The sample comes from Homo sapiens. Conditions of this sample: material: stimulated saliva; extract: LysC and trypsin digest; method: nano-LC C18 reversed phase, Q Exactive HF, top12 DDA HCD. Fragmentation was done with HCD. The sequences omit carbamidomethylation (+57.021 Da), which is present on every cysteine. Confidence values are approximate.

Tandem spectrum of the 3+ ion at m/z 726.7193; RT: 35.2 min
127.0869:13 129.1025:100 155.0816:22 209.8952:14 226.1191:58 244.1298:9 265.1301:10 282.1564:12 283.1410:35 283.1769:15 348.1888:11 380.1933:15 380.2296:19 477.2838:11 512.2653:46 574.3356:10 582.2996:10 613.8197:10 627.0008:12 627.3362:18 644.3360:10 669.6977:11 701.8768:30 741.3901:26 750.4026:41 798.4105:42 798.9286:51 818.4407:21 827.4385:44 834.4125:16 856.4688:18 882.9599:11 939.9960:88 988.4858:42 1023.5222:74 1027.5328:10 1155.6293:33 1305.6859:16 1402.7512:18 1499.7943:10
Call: GNKPQGPPPPGKPQGPPAQGGSK
Match probability: 0.99
Chemical formula: C95H152N30O29
Theoretical neutral mass: 2177.1341 Da
Precursor error: +0.9 ppm
Protein: Basic salivary proline-rich protein 1 (PRB1, P04280)
Protein positions: 309-331
Organism: Homo sapiens
Neutral mass: 2177.136 Da
Order not fixed by the main ion series: G1-N2, P4-Q5, P10-G11, P13-Q14, P17-Q19, G20-K23
Fragment matches:
127.09	internal GP-CO
129.10	y1-H2O
155.08	internal GP
226.12	internal PQ
282.16	b3-H2O
283.14	b3-NH3
283.18	internal PGK
348.19	y4
380.19	b4-NH3
380.23	internal PPGK
477.28	internal PPPGK
512.27	y11++
574.34	internal PPPPGK
582.30	b6
627.00	y20+++
627.34	y20+++ iso1
644.34	y7
669.70	y21+++
701.88	y15++
741.39	y8
750.40	y16++
798.41	y9
798.93	y17++
818.44	y18-H2O++
827.44	y18++
882.96	y19-NH3++
940.00	y20++
1023.52	y11
1027.53	b11
1155.63	b12
1305.69	y14
1402.75	y15
1499.79	y16